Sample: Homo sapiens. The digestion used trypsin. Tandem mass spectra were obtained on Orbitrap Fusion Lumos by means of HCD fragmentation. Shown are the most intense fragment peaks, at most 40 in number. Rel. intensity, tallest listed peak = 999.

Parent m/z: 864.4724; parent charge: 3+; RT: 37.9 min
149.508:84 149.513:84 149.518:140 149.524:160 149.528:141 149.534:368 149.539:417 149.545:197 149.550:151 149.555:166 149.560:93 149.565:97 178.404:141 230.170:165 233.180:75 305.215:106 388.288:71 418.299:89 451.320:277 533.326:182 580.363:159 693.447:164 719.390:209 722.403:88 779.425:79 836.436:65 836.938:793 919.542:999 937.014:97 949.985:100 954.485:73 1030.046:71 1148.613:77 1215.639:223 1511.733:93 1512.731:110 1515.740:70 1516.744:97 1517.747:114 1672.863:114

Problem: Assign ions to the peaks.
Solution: y1 at 451.32; y2 at 580.36; y3 at 693.45; y5 at 919.54; y7 at 1148.61; y10 2+ at 937.01; y12 2+ at 1030.05; b1 at 418.30; b2 at 533.33; b4 at 719.39; b7 2+ at 722.40; b8 2+ at 779.43; b9 at 1672.86; b9 2+ at 836.94; b11 2+ at 949.99; whole tag at 305.22

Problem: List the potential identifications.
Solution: [+304.2071]-LDADK[+304.2071]YENDPELEK[+304.2071] (confidence 0.99)